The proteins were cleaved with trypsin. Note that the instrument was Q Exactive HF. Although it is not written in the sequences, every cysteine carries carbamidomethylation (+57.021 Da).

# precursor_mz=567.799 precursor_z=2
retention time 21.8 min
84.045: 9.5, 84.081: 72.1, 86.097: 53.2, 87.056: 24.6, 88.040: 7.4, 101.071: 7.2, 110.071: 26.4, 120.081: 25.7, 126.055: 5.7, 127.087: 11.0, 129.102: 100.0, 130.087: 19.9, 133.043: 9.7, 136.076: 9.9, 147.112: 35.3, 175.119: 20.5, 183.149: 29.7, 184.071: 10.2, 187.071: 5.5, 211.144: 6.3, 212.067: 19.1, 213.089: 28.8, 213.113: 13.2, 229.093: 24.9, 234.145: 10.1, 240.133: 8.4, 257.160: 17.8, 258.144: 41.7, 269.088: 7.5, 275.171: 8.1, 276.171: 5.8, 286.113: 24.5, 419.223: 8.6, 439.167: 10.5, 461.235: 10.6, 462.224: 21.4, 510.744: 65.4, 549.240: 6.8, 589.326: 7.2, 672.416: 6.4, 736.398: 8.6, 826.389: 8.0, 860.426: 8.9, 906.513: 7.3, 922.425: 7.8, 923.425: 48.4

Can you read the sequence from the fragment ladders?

The neutral mass calculated from the precursor m/z 567.799 and charge 2+ is 1133.583 Da.

y series, read from the C-terminus, starting from water plus a proton (19.018):
y1 147.112: +128.094 = K
y2 275.171: +128.059 = Q
y(n) 461.235: +186.064 = perhaps W, or A + D, or E + G (order unknown)
y(n) 589.326: +128.091 = K
y(n) 736.398: +147.072 = F
The gap from the last y ion to the whole peptide (MH+) is 398.19, which corresponds to residues not identified by this step

Beginning at a proton (1.007), read the b ions from the N-terminus:
b2 229.093: +228.086 = perhaps M + P, or N + N (order unknown)
b3 286.113: +57.020 = G
b(n) 860.426: +574.313 = residues not identified by this step
Remainder from the last b ion to MH+ minus water: 256.15 = perhaps K + Q (order unknown)

Given the precursor mass, the b ion at 286.113 and the y ion at 736.398 break bonds that are 113.09 apart: L/I

Putting the steps together: [228.086 Da]GLFK[186.064 Da]QK. This is not a full sequence. I and L are not distinguished.

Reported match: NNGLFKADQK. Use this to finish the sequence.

The gap of 228.086 is NN, calculated 228.086.
The gap of 186.064 is AD, calculated 186.064.
The whole peptide comes to 1133.583 Da, against 1133.583 measured.

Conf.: 0.99
Peaks accounted for: 147.11: y1, 275.17: y2, 461.24: y4, 589.33: y5, 736.40: y6, 229.09: b2, 286.11: b3, 860.43: b8, 129.10: y1-H2O, 130.09: y1-NH3, 257.16: y2-H2O, 258.14: y2-NH3, 212.07: b2-NH3, 269.09: b3-NH3, 87.06: a1, 84.05: Imm-Q-NH3, 84.08: Imm-K-NH3, 86.10: Imm-L/I, 88.04: Imm-D, 101.07: Imm-Q, 120.08: Imm-F